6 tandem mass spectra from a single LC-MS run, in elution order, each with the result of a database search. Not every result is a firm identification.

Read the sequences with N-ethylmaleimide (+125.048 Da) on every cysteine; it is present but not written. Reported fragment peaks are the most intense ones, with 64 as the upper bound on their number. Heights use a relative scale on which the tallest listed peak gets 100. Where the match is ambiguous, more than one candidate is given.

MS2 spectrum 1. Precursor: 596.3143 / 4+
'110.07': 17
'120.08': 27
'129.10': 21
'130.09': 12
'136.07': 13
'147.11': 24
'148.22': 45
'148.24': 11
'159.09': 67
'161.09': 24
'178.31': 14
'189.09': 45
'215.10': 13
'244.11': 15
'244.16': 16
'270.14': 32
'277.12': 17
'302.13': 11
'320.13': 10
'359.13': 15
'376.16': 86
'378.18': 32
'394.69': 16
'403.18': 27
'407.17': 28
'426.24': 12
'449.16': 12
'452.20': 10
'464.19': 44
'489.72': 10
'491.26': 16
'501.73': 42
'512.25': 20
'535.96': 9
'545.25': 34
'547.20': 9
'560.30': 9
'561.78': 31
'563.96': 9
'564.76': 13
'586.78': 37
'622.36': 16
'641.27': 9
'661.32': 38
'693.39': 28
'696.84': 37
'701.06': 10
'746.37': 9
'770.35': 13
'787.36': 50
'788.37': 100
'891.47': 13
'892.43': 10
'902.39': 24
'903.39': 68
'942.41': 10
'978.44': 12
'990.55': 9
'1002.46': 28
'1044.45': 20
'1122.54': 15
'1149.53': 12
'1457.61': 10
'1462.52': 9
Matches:
  KEPAPVAPTVAGAAGPEAHSSAAAPK: 0.90
Molecular formula: C104H168N30O34
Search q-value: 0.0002
Termini: one end was not made by the enzyme
Identified fragments: 110.07 immonium H | 129.10 y1-H2O | 130.09 y1-NH3 | 147.11 y1 | 244.16 y2 | 426.24 b4 | 561.78 y12++ | 563.96 y19+++ | 622.36 b6 | 661.32 y15++ | 693.39 b7 | 696.84 y16++ | 746.37 y17++ | 891.47 b9 | 990.55 b10 | 1122.54 y12

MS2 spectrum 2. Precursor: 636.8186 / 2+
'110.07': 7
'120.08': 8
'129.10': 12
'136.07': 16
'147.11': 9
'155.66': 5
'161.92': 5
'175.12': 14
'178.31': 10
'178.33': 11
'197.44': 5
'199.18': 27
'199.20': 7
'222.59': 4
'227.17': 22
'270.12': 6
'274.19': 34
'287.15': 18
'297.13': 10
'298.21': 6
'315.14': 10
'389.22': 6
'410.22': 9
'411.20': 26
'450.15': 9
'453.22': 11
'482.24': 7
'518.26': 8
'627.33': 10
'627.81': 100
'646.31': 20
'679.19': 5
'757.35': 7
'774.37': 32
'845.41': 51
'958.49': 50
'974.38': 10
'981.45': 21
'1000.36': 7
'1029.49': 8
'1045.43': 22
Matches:
  QWLAQQQ(+0.98)DVR: 0.90
  QWLAQQ(+0.98)QDVR: 0.05
Molecular formula: C55H85N17O18
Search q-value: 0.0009
Identified fragments, assuming the first: 175.12 y1 | 274.19 y2 | 287.15 a2 | 297.13 b2-H2O | 315.14 b2 | 389.22 y3 | 410.22 b3-H2O | 411.20 b3-NH3 | 482.24 b4-NH3 | 518.26 y4 | 627.33 b5 | 627.81 p-H2O++ | 646.31 y5 | 757.35 y6-NH3 | 774.37 y6 | 845.41 y7 | 958.49 y8 | 981.45 b8-H2O

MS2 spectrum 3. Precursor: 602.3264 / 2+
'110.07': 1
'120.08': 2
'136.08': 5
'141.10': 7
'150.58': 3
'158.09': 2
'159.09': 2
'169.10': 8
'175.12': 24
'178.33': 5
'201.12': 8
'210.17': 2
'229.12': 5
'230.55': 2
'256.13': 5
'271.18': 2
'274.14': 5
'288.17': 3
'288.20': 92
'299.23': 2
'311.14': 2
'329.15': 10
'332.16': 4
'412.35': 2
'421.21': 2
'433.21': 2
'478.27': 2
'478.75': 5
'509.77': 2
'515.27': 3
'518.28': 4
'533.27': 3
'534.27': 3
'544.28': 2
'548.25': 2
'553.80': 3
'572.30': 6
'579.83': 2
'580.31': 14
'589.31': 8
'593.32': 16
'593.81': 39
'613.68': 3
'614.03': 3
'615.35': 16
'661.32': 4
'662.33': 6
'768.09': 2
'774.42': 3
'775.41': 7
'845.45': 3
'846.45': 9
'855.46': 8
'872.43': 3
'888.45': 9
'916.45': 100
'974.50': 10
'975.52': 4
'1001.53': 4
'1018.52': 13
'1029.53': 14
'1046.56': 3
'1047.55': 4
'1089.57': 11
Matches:
  PAYTRPTEIR: 0.99
Molecular formula: C53H86N16O16
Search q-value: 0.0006
Termini: one end was not made by the enzyme
Identified fragments: 136.08 immonium Y | 141.10 a2 | 158.09 y1-NH3 | 169.10 b2 | 175.12 y1 | 271.18 y2-NH3 | 288.20 y2 | 332.16 b3 | 509.77 y8-NH3++ | 515.27 b9++ | 518.28 y8++ | 553.80 y9++ | 589.31 b5 | 593.32 p-H2O++ | 593.81 p-NH3++ | 615.35 y5 | 855.46 y7-NH3 | 888.45 a8 | 916.45 b8 | 1001.53 a9 | 1018.52 y8-NH3 | 1029.53 b9 | 1089.57 y9-NH3

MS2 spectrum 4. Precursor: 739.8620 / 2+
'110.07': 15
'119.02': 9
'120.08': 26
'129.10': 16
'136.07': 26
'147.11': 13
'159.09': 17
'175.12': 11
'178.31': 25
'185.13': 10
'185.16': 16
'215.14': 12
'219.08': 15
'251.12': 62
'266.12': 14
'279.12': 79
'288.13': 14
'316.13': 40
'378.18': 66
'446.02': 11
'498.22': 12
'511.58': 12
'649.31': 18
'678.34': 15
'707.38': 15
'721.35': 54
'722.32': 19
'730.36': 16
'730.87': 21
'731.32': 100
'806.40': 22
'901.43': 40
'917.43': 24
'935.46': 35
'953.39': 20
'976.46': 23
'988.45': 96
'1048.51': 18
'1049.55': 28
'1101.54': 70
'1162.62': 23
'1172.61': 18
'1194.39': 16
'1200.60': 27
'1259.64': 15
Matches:
  MFVISGLPEN(+0.98)NEK: 0.65
  MFVISGLPENN(+0.98)EK: 0.30
Identified fragments, assuming the first: 120.08 immonium F | 129.10 y1-H2O | 147.11 y1 | 251.12 a2 | 279.12 b2 | 378.18 b3 | 731.32 y6 | 901.43 y8 | 988.45 y9 | 1101.54 y10 | 1200.60 y11

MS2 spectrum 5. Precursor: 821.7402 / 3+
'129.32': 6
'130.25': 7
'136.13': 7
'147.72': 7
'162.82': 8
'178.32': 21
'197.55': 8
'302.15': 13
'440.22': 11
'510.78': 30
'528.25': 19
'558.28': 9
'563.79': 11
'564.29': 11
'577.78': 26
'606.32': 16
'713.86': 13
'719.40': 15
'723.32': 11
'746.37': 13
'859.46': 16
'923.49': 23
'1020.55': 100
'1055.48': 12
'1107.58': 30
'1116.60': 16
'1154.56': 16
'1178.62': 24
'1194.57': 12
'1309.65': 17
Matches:
  LNDRNPCVVM(+15.99)ASPGFLTSGVSR as its M+2 isotope: 0.70
  LNDRNP(+15.99)CVVMASPGFLTSGVSR as its M+2 isotope: 0.20
Identified fragments, assuming the first: 302.15 internal-PGF | 510.78 y10++ | 606.32 y6 | 719.40 y7 | 923.49 y9 | 1020.55 y10 | 1107.58 y11 | 1178.62 y12

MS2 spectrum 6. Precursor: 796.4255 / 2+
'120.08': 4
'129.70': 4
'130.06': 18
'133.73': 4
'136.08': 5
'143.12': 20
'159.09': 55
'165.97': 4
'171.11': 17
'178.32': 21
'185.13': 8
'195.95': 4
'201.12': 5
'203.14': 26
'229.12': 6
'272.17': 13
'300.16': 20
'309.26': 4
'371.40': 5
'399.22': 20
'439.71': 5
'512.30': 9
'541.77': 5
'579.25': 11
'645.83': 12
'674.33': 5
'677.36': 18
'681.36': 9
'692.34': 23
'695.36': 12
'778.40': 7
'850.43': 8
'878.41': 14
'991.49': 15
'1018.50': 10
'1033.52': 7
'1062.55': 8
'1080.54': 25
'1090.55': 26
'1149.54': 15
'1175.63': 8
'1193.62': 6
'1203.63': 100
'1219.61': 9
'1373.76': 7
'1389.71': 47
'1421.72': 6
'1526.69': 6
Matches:
  AVEVIPHSQELWLA: 0.99
Molecular formula: C74H114N18O21
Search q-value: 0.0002
Termini: one end was not made by the enzyme
Identified fragments: 143.12 a2 | 159.09 immonium W | 171.11 b2 | 185.13 y2-H2O | 201.12 internal-VE-CO | 203.14 y2 | 229.12 internal-VE | 300.16 b3 | 399.22 b4 | 512.30 b5 | 579.25 internal-PHSQE | 692.34 internal-PHSQEL | 695.36 b12++ | 1062.55 y9-H2O | 1080.54 y9 | 1090.55 b10 | 1175.63 y10-H2O | 1193.62 y10 | 1203.63 b11 | 1389.71 b12 | 1421.72 y12

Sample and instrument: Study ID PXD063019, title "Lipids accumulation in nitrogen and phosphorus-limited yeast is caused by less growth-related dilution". Organisms in this study: Yarrowia lipolytica and Rhodotorula toruloides. Conditions of this sample: strain: IFO0880; material: cells; method: label-free data-dependent acquisition, Orbitrap Fusion Lumos. The protease used was trypsin. These are HCD spectra.